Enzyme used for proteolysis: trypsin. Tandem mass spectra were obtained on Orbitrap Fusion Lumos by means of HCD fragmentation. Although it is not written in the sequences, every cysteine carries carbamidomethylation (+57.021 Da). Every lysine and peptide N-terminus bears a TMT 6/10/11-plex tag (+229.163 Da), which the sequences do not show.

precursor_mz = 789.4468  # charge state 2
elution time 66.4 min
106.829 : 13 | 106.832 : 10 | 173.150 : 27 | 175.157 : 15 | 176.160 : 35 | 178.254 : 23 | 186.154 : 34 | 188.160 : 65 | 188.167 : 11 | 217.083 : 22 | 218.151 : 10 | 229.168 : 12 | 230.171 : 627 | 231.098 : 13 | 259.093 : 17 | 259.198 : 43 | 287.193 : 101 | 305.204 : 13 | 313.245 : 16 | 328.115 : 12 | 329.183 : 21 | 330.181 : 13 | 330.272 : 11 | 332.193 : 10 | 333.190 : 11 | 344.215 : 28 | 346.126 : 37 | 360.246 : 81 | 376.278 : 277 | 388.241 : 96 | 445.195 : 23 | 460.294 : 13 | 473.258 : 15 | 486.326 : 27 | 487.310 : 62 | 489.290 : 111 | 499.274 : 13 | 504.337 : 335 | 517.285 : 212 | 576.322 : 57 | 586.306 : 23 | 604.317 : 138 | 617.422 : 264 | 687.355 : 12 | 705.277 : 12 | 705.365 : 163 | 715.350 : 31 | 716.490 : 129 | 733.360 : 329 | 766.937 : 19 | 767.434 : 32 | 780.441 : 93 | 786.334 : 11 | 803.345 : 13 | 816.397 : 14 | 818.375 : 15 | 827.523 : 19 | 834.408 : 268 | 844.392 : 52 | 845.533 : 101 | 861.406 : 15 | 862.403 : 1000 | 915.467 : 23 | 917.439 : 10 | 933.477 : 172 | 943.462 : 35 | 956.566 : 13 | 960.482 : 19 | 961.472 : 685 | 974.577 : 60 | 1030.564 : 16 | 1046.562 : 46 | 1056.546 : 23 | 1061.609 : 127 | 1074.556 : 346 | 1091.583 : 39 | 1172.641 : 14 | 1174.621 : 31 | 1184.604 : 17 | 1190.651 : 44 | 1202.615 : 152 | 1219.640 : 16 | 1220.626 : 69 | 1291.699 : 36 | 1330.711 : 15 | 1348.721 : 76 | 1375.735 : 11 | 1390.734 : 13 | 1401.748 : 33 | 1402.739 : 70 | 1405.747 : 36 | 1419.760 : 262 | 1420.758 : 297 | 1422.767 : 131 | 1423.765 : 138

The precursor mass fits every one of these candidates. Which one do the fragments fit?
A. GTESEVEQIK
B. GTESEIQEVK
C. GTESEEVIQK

C. Series b and y, matched ions: 14 for A, 12 for B and 18 for C.

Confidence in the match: 99%
Fragment matches: 862.403 (b6), 961.472 (b7), 230.171 (whole tag), 1074.556 (b8), 504.337 (y2), 733.360 (b5), 376.278 (y1), 834.408 (a6), 617.422 (y3), 517.285 (b3), 933.477 (a7), 705.365 (a5), 1202.615 (b9), 604.317 (b4), 716.490 (y4), 1061.609 (y7), 489.290 (a3), 287.193 (b1), 845.533 (y5), 388.241 (b2), 780.441 (p-H2O²⁺), 360.246 (a2), 487.310 (y2-NH3), 974.577 (y6), 576.322 (a4), 844.392 (b6-H2O), 1046.562 (a8), 1190.651 (y8), 259.198 (a1), 346.126 (internal ESE), 1291.699 (y9), 943.462 (b7-H2O), 1174.621 (a9), 715.350 (b5-H2O), 486.326 (y2-H2O), 445.195 (internal SEEV), 1056.546 (b8-H2O), 586.306 (b4-H2O), 217.083 (internal ES), 827.523 (y5-H2O), 1184.604 (b9-H2O), 259.093 (internal EE), 1172.641 (y8-H2O), 956.566 (y6-H2O), 499.274 (b3-H2O), 231.098 (internal TE), 328.115 (internal ESE-H2O)